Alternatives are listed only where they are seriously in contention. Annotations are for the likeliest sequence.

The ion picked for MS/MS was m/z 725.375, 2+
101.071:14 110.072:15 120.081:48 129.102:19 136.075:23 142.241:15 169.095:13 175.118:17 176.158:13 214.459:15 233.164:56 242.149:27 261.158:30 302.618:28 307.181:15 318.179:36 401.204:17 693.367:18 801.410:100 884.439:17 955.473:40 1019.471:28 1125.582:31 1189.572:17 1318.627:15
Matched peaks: y(1) = 175.12, y(7) = 801.41, y(7)(2+) = 401.20, y(9) = 1019.47, y(11) = 1189.57, b(2) = 261.16, b(3) = 318.18, y(8)-CH4SO = 884.44, y(9)-CH4SO = 955.47, y(11)-CH4SO = 1125.58, a(2) = 233.16, p-CH4SO(2+) = 693.37, int. GLA = 242.15, immonium F = 120.08
Best match: FIGLAM(ox)PTDLAER
Probability correct: 0.90
Also possible: nothing close
Elemental formula: C64H104N16O20S; Calculated monoisotopic mass: 1448.7334 Da; Share of listed intensity explained: 72%; Backbone bonds with an ion: 5 of 12; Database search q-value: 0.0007; Protein: Uncharacterized protein (ASPBRDRAFT_129606, A0A1L9UDM2); Position in protein: 109-121

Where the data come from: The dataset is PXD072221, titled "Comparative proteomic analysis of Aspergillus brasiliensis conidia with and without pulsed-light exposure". Taxonomy: Aspergillus brasiliensis CBS 101740. Sample details: strain: CBS 101740; material: conidia; treatment: untreated control; dose: 0 J/cm2. The proteins underwent trypsin digestion. Instrument | Q Exactive HF.